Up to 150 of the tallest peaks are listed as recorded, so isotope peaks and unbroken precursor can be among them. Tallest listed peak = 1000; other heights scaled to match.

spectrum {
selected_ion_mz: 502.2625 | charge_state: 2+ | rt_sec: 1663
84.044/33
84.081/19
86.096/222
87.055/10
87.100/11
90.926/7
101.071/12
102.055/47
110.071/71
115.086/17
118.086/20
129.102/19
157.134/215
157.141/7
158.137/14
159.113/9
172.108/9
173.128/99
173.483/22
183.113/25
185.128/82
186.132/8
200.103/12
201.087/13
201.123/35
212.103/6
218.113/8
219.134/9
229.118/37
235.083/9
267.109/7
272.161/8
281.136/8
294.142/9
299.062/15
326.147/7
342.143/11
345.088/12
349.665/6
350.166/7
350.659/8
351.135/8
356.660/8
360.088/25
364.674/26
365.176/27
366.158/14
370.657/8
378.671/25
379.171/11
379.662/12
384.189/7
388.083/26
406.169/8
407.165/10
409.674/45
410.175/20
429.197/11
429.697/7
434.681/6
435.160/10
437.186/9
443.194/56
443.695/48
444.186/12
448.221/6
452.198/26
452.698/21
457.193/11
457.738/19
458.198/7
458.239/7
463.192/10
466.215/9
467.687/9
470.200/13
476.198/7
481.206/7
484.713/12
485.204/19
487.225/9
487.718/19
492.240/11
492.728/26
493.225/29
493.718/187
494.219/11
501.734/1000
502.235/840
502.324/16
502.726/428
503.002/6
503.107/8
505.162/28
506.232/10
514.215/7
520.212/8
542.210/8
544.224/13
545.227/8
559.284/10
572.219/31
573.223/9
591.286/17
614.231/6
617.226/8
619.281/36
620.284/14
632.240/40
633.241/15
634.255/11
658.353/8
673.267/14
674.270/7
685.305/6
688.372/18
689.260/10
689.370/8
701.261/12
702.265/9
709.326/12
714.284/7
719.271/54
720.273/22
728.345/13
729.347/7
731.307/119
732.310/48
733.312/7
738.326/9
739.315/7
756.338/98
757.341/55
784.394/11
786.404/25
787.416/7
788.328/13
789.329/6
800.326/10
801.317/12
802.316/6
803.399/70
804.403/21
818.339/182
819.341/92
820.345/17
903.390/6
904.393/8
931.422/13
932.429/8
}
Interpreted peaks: immonium Q-NH3 84.044, immonium L/I 86.096, immonium L/I M+1 87.100, immonium Q 101.071, a2 173.128, b2-H2O 183.113, y2-H2O 200.103, y2-NH3 201.087, b2 201.123, y2 218.113, b8²⁺ 457.738, b8²⁺ M+1 458.239, b5 559.284, b6 658.353, y6 688.372, y6 M+1 689.370, b7 786.404, y7 803.399, y7 M+1 804.403
Rank 1: SLDSRVQQA
ID confidence: fairly confident, 95%
Not ruled out: none found
Molecular formula: C40H70N14O16
Precursor error: +1.0 ppm
Bond coverage: 6 of 8
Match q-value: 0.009
From protein: Mevalonate kinase (MVK, Q03426)
Residues: 384-392
Precursor neutral mass: 1002.510 Da

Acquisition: Species of origin: Homo sapiens. Protease digestion: not performed. MS instrument: Orbitrap Fusion | fragmentation: HCD.